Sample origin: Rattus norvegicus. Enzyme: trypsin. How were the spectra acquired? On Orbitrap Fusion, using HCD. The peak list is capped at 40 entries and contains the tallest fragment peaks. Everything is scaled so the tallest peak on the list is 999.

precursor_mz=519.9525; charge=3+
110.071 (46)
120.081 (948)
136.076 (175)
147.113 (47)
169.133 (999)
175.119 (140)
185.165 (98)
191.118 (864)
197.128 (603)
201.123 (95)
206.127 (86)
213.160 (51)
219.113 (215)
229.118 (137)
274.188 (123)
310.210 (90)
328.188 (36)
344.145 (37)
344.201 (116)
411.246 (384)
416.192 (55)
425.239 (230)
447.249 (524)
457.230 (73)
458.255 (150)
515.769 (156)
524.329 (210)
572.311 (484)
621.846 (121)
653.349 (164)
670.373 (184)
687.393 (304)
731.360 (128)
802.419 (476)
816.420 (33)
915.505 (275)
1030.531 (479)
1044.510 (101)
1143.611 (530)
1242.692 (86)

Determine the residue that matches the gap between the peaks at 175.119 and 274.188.
The gap comes to 99.069. The residue that fits is valine (V), residue mass 99.068.

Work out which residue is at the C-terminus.
R (arginine).

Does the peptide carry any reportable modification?
Nope.

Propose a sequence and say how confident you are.
#1 AFPVLDIDYLHVR: 0.99

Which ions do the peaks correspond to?
110.071 -> imm H, 120.081 -> imm F, 136.076 -> imm Y, 169.133 -> int. PV-CO, 175.119 -> y1, 185.165 -> int. VL-CO, 191.118 -> a2, 197.128 -> int. PV, 201.123 -> int. LD-CO, 206.127 -> y3 2+, 213.160 -> int. VL, 219.113 -> b2, 229.118 -> int. LD, 274.188 -> y2, 310.210 -> int. PVL, 328.188 -> int. VLD, 344.145 -> int. DID, 344.201 -> y5 2+, 411.246 -> y3, 425.239 -> int. PVLD, 447.249 -> y11 3+, 457.230 -> int. LDID, 458.255 -> y7 2+, 515.769 -> y8 2+, 524.329 -> y4, 572.311 -> y9 2+, 621.846 -> y10 2+, 653.349 -> int. PVLDID, 670.373 -> y11 2+, 687.393 -> y5, 802.419 -> y6, 915.505 -> y7, 1030.531 -> y8, 1143.611 -> y9, 1242.692 -> y10